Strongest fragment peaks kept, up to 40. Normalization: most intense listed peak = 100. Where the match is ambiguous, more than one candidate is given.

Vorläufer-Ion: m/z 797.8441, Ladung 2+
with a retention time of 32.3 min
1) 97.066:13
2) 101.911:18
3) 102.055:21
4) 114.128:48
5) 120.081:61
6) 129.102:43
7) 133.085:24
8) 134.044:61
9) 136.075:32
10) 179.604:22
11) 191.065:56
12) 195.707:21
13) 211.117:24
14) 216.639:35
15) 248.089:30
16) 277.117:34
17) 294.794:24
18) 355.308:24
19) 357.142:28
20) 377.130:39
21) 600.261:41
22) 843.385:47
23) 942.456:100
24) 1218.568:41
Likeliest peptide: DKPSGDTAAVFEEGGD
Certainty: 0.90
Not ruled out: -
Calculated monoisotopic mass: 1593.6795 Da | Bonds covered: 7 of 15 | Precursor neutral mass: 1593.674 Da | Specificity: one end was not made by the enzyme | Order not shown by the fragments: D1-D6, T7-A9, F11-E12
What each peak is:
1) 97.066:13 ?
2) 101.911:18 ?
3) 102.055:21 Imm-E
4) 114.128:48 ?
5) 120.081:61 Imm-F
6) 129.102:43 ?
7) 133.085:24 ?
8) 134.044:61 y1
9) 136.075:32 ?
10) 179.604:22 ?
11) 191.065:56 y2
12) 195.707:21 ?
13) 211.117:24 ?
14) 216.639:35 ?
15) 248.089:30 y3
16) 277.117:34 int(FE)
17) 294.794:24 ?
18) 355.308:24 ?
19) 357.142:28 int(PSGD)
20) 377.130:39 y4
21) 600.261:41 b6
22) 843.385:47 b9
23) 942.456:100 b10
24) 1218.568:41 b12

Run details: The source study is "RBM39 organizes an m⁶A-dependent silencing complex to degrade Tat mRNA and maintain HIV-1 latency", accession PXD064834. The analysed material came from Homo sapiens. Digestion was done with trypsin. Spectra from Orbitrap Fusion Lumos, fragmentation method HCD.